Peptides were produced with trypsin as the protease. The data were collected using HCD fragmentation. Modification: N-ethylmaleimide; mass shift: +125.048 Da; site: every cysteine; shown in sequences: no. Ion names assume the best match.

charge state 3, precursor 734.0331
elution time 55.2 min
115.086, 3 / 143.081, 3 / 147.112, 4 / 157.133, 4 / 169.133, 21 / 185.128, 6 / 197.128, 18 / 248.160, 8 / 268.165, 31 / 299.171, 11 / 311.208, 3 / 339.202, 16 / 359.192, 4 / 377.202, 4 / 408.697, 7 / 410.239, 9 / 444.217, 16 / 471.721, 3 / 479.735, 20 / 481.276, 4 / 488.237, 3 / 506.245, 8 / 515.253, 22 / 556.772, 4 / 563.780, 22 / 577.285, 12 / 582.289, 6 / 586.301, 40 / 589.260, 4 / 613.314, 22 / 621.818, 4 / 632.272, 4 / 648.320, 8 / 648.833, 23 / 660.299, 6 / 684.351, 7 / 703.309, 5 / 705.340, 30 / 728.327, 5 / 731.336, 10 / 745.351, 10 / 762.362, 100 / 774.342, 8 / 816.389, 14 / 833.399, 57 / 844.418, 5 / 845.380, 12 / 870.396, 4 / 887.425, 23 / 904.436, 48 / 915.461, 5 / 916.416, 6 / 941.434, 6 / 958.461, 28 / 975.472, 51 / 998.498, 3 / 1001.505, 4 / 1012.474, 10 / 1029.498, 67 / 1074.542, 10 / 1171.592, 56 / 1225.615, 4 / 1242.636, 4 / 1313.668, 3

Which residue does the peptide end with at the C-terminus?
K, that is, lysine.

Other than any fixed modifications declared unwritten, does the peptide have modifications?
No modifications to list.

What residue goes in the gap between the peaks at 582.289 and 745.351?
The distance between the peaks is 163.062, which fits the residue mass of tyrosine (Y), 163.063.

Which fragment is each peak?
y1+ +K 147.112, y2+ +T 248.160, y3+ +E 377.202, y4+ +E 506.245, y5+ +A 577.285, y6+ +A 648.320, y7+ +G 705.340, y8+ +G 762.362, y9+ +A 833.399, y10+ +A 904.436, y11+ +A 975.472, y11++ 488.237, y12+ +V 1074.542, y13+ +P 1171.592, y13++ 586.301, y14+ +A 1242.636, y14++ 621.818, y15+ +A 1313.668, b2+ +LA 185.128, b3+ +N 299.171, b6+ +PDA 582.289, b7+ +Y 745.351, b8+ +A 816.389, b9+ +A 887.425, b10+ +A 958.461, b11+ +A 1029.498, b13+ +PV 1225.615, y3-H2O+ 359.192, b7-NH3+ 728.327, b9-NH3+ 870.396, b10-NH3+ 941.434, b11-NH3+ 1012.474, a2+ 157.133, a11+ 1001.505, int AA-CO 115.086, int AA 143.081, int PV-CO 169.133, int PV 197.128, int APV 268.165, int AAPV 339.202, int PVAAA 410.239, int PDAYAA 589.260

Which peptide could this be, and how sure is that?
LANPDAYAAAAPVAAAGGAAEETK (confident, 99%)

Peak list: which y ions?
y1, y2, y3, y4, y5, y6, y7, y8, y9, y10, y11, y12, y13, y14 and y15.

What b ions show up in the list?
b2, b3, b6, b7, b8, b9, b10, b11 and b13.

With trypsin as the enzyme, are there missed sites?
No site was missed.

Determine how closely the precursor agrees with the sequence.
The theoretical value, m/z 734.0342, yields a relative error of -1.5 ppm.